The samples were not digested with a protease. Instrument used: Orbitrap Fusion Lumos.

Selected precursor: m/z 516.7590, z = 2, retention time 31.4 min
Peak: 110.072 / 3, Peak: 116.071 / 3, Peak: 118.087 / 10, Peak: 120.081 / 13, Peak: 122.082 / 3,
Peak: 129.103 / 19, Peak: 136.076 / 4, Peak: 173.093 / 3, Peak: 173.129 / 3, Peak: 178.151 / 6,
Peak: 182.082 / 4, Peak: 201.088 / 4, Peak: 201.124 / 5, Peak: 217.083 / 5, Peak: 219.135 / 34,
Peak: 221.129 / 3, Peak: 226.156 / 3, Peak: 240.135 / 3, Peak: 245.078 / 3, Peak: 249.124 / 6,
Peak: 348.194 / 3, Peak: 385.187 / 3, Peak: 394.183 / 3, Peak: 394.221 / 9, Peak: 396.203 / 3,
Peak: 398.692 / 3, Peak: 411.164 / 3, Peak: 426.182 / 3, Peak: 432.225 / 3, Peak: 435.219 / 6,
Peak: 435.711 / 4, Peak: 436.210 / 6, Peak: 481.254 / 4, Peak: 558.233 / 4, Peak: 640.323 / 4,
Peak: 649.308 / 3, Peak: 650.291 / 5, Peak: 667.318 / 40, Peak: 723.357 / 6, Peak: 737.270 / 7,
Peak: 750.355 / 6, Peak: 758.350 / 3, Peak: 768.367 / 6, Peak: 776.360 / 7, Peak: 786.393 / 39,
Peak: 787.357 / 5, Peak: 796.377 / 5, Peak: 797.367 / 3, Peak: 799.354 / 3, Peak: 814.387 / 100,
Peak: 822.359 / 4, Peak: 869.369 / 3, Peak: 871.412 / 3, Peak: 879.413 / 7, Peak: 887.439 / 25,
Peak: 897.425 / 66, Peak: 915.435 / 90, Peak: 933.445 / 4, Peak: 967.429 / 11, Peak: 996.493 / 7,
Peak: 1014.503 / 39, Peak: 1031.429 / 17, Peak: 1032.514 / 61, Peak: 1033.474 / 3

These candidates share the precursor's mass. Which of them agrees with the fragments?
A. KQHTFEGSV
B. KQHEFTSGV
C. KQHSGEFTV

Answer: C, KQHSGEFTV. Series b and y, matched ions: 4 for A, 4 for B and 8 for C.

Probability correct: 0.98
Annotated peaks: 110.072 = imm H, 118.087 = y1, 120.081 = imm F, 201.124 = y2-H2O, 219.135 = y2, 221.129 = internal FT-CO, 240.135 = b2-NH3, 249.124 = internal FT, 348.194 = y3-H2O, 394.221 = b3, 398.692 = b7-H2O++, 411.164 = internal HSGE, 481.254 = b4, 649.308 = b6-H2O, 650.291 = b6-NH3, 667.318 = b6, 758.350 = y7-H2O, 776.360 = y7, 786.393 = a7, 796.377 = b7-H2O, 797.367 = b7-NH3, 814.387 = b7, 887.439 = a8, 897.425 = b8-H2O, 915.435 = b8, 1032.514 = p